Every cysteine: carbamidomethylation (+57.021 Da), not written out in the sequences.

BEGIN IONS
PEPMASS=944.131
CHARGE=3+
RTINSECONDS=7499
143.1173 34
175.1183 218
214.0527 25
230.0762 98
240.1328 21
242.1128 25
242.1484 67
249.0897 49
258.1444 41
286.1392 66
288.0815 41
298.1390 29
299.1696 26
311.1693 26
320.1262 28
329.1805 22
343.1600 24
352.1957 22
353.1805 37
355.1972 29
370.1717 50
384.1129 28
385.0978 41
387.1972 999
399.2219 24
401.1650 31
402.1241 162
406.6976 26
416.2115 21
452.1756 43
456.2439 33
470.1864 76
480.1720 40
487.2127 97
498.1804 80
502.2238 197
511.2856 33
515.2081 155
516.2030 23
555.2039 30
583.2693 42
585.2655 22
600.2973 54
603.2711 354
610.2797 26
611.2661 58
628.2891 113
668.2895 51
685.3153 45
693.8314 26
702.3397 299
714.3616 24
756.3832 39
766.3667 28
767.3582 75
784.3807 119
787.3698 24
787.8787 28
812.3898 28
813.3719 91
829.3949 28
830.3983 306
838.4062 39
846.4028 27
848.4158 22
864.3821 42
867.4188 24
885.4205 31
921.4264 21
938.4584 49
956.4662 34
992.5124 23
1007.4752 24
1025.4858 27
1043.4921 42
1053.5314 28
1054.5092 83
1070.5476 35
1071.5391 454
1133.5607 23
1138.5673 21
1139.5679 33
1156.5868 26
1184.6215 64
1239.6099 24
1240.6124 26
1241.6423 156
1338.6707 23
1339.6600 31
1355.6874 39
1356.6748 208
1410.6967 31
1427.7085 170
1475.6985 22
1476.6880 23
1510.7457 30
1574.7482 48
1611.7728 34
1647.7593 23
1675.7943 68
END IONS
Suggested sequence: NDDGLLGVTASITM(ox)ANGIQLQVTDPDR, probability 99%
Modifications: oxidation on M14; Chemical formula: C117H196N34O45S; Matched intensity: 78%; Protein match: Uncharacterized protein (NVIE_016740, A0A060HS03); Protein positions: 328-354; Taxon: Nitrososphaera viennensis; Neutral mass: 2829.371 Da
Annotated peaks:
m/z 175.1183: y1
m/z 387.1972: y3
m/z 502.2238: y4
m/z 603.2711: y5
m/z 702.3397: y6
m/z 830.3983: y7
m/z 1071.5391: y9
m/z 1184.6215: y10
m/z 1241.6423: y11
m/z 1355.6874: y12
m/z 230.0762: b2
m/z 402.1241: b4
m/z 515.2081: b5
m/z 628.2891: b6
m/z 685.3153: b7
m/z 784.3807: b8
m/z 885.4205: b9
m/z 956.4662: b10
m/z 1043.4921: b11
m/z 1156.5868: b12
m/z 1475.6985: b15
m/z 370.1717: y3-NH3
m/z 585.2655: y5-H2O
m/z 343.1600: y6-NH3++
m/z 812.3898: y7-H2O
m/z 813.3719: y7-NH3
m/z 406.6976: y7-H2O++
m/z 1053.5314: y9-H2O
m/z 1054.5092: y9-NH3
m/z 1338.6707: y12-NH3
m/z 829.3949: y15-NH3++
m/z 384.1129: b4-H2O
m/z 385.0978: b4-NH3
m/z 498.1804: b5-NH3
m/z 610.2797: b6-H2O
m/z 611.2661: b6-NH3
m/z 668.2895: b7-NH3
m/z 766.3667: b8-H2O
m/z 767.3582: b8-NH3
m/z 867.4188: b9-H2O
m/z 1025.4858: b11-H2O
m/z 1138.5673: b12-H2O
m/z 1239.6099: b13-H2O
m/z 1240.6124: b13-NH3
m/z 487.2127: a5
m/z 600.2973: a6
m/z 756.3832: a8
m/z 938.4584: precursor-NH3+++
m/z 240.1328: int. GVT-H2O
m/z 242.1484: int. IQ
m/z 249.0897: int. TM(ox)
m/z 258.1444: int. GVT
m/z 286.1392: int. DGL
m/z 288.0815: int. DDG
m/z 299.1696: int. GIQ
m/z 311.1693: int. QVT-H2O
m/z 320.1262: int. TM(ox)A
m/z 329.1805: int. QVT
m/z 399.2219: int. DGLL
m/z 401.1650: int. DDGL

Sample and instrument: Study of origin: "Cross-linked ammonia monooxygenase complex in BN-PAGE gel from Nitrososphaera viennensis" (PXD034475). Sample origin: Nitrososphaera viennensis EN76. Sample conditions: strain: EN76; material: membrane protein complex (ammonia monooxygenase band); treatment: DSSO cross-linking; medium: freshwater medium with ammonium chloride and pyruvate, continuous culture; extract: DDM membrane extract, BN-PAGE band 7. Digestion protease: trypsin. Tandem mass spectra were obtained on Q Exactive HF by means of HCD fragmentation.